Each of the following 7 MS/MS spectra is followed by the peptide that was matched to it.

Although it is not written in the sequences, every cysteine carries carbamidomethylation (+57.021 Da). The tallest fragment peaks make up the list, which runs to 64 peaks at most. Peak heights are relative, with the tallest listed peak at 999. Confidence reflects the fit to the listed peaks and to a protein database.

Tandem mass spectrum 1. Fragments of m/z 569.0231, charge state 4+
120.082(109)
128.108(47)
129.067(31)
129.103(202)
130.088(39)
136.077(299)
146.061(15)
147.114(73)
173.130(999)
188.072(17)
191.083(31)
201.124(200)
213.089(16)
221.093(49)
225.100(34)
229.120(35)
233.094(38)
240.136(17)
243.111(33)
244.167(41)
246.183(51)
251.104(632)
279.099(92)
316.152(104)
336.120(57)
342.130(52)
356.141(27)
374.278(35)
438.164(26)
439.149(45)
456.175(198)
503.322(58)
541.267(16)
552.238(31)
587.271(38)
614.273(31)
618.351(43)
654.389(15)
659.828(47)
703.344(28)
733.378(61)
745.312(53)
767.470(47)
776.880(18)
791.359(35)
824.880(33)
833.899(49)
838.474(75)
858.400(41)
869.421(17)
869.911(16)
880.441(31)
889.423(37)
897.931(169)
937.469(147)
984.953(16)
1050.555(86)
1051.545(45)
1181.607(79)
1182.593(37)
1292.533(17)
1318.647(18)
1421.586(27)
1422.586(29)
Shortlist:
* SLDYGANFSHMLGFDDEKVK	99%
Formula: C101H149N25O33S; Matched intensity: 78%; Neutral mass: 2272.063 Da
Annotation: y1 +K 147.114, y2 +V 246.183, y3 +K 374.278, y4 +E 503.322, y5 +D 618.351, y6 +D 733.378, y7 +F 880.441, y8 +G 937.469, y9 +L 1050.555, y10 +M 1181.607, y11 +H 1318.647, y11²⁺ 659.828, y12²⁺ +S 703.344, y13²⁺ +F 776.880, y14²⁺ +N 833.899, y15²⁺ +A 869.421, y16²⁺ +G 897.931, b2 +SL 201.124, b3 +D 316.152, y1-H2O 129.103, y1-NH3 130.088, y16-NH3²⁺ 889.423, a2 173.130, internal GA 129.067, internal YG 221.093, internal SH 225.100, internal LD 229.120, internal GAN 243.111, internal DY-CO 251.104, internal DY 279.099, internal DYG 336.120, internal SHM 356.141, imm(F) 120.082, imm(Y) 136.077

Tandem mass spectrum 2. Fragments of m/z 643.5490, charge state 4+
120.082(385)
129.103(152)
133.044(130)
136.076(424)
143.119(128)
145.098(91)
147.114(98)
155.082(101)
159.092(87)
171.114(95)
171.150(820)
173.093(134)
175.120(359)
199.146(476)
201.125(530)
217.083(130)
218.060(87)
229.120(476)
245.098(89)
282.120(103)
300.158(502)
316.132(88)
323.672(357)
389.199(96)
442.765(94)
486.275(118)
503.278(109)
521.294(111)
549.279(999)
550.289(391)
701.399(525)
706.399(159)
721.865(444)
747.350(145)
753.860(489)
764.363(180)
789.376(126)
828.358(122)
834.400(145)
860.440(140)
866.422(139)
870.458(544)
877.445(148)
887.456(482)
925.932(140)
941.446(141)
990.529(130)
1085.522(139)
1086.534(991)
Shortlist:
* SGHPGLPMGCAPM[+15.9949]AHILYDEVM[+15.9949]R	90%
Formula: C109H171N31O33S4; Matched intensity: 33%; Neutral mass: 2570.167 Da
Annotation: y1 +R 175.120, y6 828.358, y7 +L 941.446, y12²⁺ 753.860, y13²⁺ +A 789.376, b3 +SGH 282.120, b6 +PGL 549.279, b7²⁺ +P 323.672, b9 +MG 834.400, y6-CH4SO 764.363, y7-CH4SO 877.445, y8-CH4SO 990.529, y12-CH4SO²⁺ 721.865, internal APM[+15.9949] 316.132, imm(C(cam)) 133.044, imm(Y) 136.076

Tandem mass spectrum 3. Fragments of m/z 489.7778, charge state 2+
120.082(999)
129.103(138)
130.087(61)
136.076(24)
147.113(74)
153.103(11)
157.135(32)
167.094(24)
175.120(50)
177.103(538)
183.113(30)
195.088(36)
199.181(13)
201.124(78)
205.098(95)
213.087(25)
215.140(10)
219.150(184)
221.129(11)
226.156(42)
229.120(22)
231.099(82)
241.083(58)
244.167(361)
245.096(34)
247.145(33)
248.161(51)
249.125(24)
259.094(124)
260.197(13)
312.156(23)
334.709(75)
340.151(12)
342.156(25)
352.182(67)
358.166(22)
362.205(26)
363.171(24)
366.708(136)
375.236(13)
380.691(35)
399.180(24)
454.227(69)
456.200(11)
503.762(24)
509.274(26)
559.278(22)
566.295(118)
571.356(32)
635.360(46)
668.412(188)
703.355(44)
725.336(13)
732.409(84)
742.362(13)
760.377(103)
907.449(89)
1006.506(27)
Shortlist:
* FVPM[+15.9949]LLSR	95%
Formula: C45H75N11O11S; Matched intensity: 39%; Neutral mass: 977.541 Da
Annotation: y1 +R 175.120, y3 +LS 375.236, y5 +M[+15.9949]L 635.360, y6 +P 732.409, y6²⁺ 366.708, b2 +FV 247.145, y5-CH4SO 571.356, y6-CH4SO 668.412, y6-CH4SO²⁺ 334.709, a2 219.150, imm(F) 120.082

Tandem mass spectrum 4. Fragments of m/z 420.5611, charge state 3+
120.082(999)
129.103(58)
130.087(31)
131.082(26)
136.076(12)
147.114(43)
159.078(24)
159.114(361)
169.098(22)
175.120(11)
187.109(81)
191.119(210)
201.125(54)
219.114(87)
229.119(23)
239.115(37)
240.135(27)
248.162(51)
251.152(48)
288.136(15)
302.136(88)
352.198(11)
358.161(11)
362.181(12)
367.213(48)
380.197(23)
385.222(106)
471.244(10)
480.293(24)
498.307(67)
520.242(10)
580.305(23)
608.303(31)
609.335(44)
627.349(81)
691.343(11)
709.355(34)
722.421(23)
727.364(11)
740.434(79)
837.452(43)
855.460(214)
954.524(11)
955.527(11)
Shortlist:
* FASVDLELHTK	99%
Formula: C57H90N14O18; Matched intensity: 95%; Neutral mass: 1258.661 Da
Annotation: y1 +K 147.114, y2 +T 248.162, y3 +H 385.222, y4 +L 498.307, y5 +E 627.349, y6 +L 740.434, y7 +D 855.460, y8 +V 954.524, b2 +FA 219.114, b5 +SVD 520.242, y1-H2O 129.103, y1-NH3 130.087, y3-H2O 367.213, y4-H2O 480.293, y5-H2O 609.335, y6-H2O 722.421, y7-H2O 837.452, b3-H2O 288.136, a2 191.119, internal AS-CO 131.082, internal AS 159.078, internal SV-CO 159.114, internal SV-H2O 169.098, internal SV 187.109, internal DL-CO 201.125, internal DL 229.119, internal HT 239.115, internal LH 251.152, internal SVD 302.136, internal LHT 352.198, internal DLE 358.161, internal ELH 380.197, internal DLEL 471.244, imm(F) 120.082, y8 isotope 955.527

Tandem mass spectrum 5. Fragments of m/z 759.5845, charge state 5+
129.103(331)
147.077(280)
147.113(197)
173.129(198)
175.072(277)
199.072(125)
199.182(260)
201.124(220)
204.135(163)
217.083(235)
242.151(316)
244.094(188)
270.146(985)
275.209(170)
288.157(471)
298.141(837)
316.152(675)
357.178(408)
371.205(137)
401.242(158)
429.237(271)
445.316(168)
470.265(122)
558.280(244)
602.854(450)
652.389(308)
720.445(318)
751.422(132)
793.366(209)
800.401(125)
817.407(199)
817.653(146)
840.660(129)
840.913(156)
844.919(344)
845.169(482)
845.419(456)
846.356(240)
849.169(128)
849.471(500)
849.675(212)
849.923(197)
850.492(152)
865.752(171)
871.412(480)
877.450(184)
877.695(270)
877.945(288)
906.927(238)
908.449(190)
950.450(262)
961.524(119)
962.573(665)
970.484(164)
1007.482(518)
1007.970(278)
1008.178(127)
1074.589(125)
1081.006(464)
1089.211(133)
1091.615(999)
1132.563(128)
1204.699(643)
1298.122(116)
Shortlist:
* SSLLQDIQSVKPTHVFNSAGVTGRPNVDWCESHK	90%
Formula: C164H257N49O53S; Matched intensity: 35%; Neutral mass: 3792.886 Da
Annotation: y1 +K 147.113, y3 +SH 371.205, y6 +WCE 846.356, y13²⁺ 793.366, y15²⁺ +GV 871.412, y16²⁺ +A 906.927, y17²⁺ +S 950.450, y18²⁺ +N 1007.482, y19²⁺ +F 1081.006, y23²⁺ 1298.122, y23³⁺ 865.752, y24³⁺ +K 908.449, y26³⁺ +SV 970.484, y29³⁺ +DIQ 1089.211, b2 +SS 175.072, b3 +L 288.157, b4 +L 401.242, y1-H2O 129.103, b3-H2O 270.146, a2 147.077, internal LQD 357.178, internal LLQD 470.265

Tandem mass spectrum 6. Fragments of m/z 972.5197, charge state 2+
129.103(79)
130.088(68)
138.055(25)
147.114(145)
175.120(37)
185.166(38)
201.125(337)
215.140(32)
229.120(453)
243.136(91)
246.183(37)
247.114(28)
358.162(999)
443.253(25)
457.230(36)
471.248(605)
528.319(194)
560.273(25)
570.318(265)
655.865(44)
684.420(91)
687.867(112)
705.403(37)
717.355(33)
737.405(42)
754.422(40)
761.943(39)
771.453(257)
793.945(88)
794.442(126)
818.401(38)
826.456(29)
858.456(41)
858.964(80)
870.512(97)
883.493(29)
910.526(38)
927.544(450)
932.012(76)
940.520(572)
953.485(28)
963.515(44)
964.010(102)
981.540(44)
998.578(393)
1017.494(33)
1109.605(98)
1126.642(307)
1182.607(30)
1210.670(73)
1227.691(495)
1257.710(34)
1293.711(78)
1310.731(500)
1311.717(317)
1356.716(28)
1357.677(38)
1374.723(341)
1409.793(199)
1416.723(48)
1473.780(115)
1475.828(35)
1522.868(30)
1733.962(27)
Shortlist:
* DIELVM[+15.9949]TQAGVSRPNAVK	99%
Formula: C82H142N24O28S; Matched intensity: 89%; Neutral mass: 1943.025 Da
Annotation: y1 +K 147.114, y2 +V 246.183, y5 +PNA 528.319, y6 +R 684.420, y7 +S 771.453, y9 +GV 927.544, y10 +A 998.578, y11 +Q 1126.642, y12 +T 1227.691, y13 +M[+15.9949] 1374.723, y13²⁺ 687.867, y14 +V 1473.780, y14²⁺ 737.405, y15²⁺ +L 793.945, y16²⁺ +E 858.456, b2 +DI 229.120, b3 +E 358.162, b4 +L 471.248, b5 +V 570.318, b6 +M[+15.9949] 717.355, b7 +T 818.401, b9 +QA 1017.494, b13 1416.723, y1-H2O 129.103, y1-NH3 130.088, y7-NH3 754.422, y9-NH3 910.526, y11-NH3 1109.605, y12-NH3 1210.670, y13-CH4SO 1310.731, y13-H2O 1356.716, y13-CH4SO²⁺ 655.865, y14-CH4SO 1409.793, y14-CH4SO²⁺ 705.403, y15-CH4SO²⁺ 761.943, a2 201.125, a4 443.253, prec-CH4SO²⁺ 940.520, prec-H2O²⁺ 963.515, prec-NH3²⁺ 964.010, internal IE-CO 215.140, internal IE 243.136, internal VM[+15.9949] 247.114, y15²⁺ isotope 794.442, y16²⁺ isotope 858.964

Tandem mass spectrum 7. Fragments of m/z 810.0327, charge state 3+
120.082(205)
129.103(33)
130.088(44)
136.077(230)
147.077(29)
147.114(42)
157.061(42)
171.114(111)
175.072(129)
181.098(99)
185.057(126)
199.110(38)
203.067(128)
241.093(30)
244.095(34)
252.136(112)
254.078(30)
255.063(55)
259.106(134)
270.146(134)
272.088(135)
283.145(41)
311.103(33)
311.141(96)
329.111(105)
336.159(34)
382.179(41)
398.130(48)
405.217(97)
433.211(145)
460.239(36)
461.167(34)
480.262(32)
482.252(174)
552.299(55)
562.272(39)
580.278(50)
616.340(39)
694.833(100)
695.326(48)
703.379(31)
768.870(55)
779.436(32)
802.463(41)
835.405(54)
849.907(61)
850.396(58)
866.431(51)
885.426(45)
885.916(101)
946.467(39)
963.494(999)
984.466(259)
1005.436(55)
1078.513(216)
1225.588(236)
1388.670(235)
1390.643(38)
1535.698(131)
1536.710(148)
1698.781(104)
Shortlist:
* DSSGNPTAYFYFDPYSRPSEK	99%
Formula: C110H150N26O37; Matched intensity: 84%; Neutral mass: 2427.076 Da
Annotation: y1 +K 147.114, y4 +PSE 460.239, y5 +R 616.340, y6 +S 703.379, y7 +Y 866.431, y8 +P 963.494, y8²⁺ 482.252, y9 +D 1078.513, y10 +F 1225.588, y11 +Y 1388.670, y11²⁺ 694.833, y12 +F 1535.698, y13 +Y 1698.781, y13²⁺ 849.907, y14²⁺ +A 885.426, y16²⁺ +PT 984.466, b2 +DS 203.067, b5 +SGN 461.167, y1-H2O 129.103, y1-NH3 130.088, y8-NH3 946.467, b2-H2O 185.057, b3-H2O 272.088, b4-H2O 329.111, a2 175.072, internal PT-CO 171.114, internal PT-H2O 181.098, internal PT 199.110, internal SGN-H2O 241.093, internal PTA-H2O 252.136, internal SGN 259.106, internal PTA 270.146, internal YF-CO 283.145, internal YF 311.141, internal TAY 336.159, internal AYF 382.179, internal PTAY 433.211, internal PTAYF 580.278, imm(F) 120.082, imm(Y) 136.077, y12 isotope 1536.710

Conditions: The biological material was derived from Arabidopsis thaliana. The peptides result from digestion with trypsin. What were the spectra measured on? Q Exactive.